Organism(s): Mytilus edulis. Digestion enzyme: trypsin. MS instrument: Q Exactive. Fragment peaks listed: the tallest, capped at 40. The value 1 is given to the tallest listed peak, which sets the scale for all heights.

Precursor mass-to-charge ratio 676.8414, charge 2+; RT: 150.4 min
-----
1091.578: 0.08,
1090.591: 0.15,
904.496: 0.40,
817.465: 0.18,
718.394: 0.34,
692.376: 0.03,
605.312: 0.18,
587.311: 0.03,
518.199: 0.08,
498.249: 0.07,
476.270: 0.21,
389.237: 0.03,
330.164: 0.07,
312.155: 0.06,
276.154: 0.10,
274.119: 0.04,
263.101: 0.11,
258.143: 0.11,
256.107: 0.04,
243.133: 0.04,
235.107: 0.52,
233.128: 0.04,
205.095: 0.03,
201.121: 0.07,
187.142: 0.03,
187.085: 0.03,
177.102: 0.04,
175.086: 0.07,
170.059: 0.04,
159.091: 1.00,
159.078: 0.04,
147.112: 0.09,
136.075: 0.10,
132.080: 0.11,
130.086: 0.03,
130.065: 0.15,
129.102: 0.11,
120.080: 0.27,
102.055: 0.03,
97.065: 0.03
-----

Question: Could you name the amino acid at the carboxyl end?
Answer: The residue is lysine (K).

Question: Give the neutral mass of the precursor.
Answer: 1351.668 Da, from (m/z − 1.00728) × 2.

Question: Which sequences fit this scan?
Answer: DFWSVLESIEK (99%)

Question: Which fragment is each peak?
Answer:
147.112 → y1
276.154 → y2
389.237 → y3
476.270 → y4
605.312 → y5
718.394 → y6
817.465 → y7
904.496 → y8
263.101 → b2
129.102 → y1-18
130.086 → y1-17
258.143 → y2-18
518.199 → b4-18
235.107 → a2
201.121 → int SI
243.133 → int LE
256.107 → int WS-18
274.119 → int WS
312.155 → int LES-18
330.164 → int LES
102.055 → imm(E)
120.080 → imm(F)
159.091 → imm(W)

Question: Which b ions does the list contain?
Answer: b2.

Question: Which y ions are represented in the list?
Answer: y1, y2, y3, y4, y5, y6, y7 and y8.

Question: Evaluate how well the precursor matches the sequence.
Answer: Calculation gives m/z 676.8403, hence an error of +1.7 ppm.

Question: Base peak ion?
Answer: m/z 159.091 represents imm(W), namely the immonium ion of tryptophan.